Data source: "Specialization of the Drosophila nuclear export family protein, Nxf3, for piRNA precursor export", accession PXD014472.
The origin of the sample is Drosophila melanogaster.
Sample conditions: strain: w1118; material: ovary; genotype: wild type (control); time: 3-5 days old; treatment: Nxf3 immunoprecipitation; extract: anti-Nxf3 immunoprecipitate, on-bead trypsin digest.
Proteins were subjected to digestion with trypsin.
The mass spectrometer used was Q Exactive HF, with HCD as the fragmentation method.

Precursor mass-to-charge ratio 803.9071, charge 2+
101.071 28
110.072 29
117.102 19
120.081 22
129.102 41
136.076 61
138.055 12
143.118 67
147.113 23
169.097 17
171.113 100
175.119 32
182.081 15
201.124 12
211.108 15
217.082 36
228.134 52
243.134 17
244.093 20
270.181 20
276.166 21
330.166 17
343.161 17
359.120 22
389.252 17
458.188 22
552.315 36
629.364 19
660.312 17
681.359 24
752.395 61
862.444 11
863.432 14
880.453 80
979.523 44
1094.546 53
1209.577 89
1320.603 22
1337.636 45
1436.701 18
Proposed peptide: AVVQDDVQAEYITR, probability 99%
Formula: C69H111N19O25
Calculated monoisotopic mass: 1605.7999 Da
Mass error: -0.1 ppm
Share of listed intensity explained: 77%
Backbone bonds with an ion: 12 of 13
Source protein: Polychaetoid, isoform O (pyd, A0A0B4K6Y7)
Organism: Drosophila melanogaster
Stretches of unproven order: A1-V2
Peak labels:
b2: 171.113
y10: 1209.577
y7: 880.453
a2: 143.118
y6: 752.395
Y immonium: 136.076
y9: 1094.546
internal VQ: 228.134
y11: 1337.636
y8: 979.523
y4: 552.315
y1: 175.119
Q immonium: 101.071
y5: 681.359
internal QDD: 359.120
internal VQDD: 458.188
y11-NH3: 1320.603
y2: 276.166
internal QD: 244.093
b3: 270.181
y12: 1436.701
internal VQD: 343.161
y11-H2O++: 660.312
y3: 389.252
y7-NH3: 863.432
y7-H2O: 862.444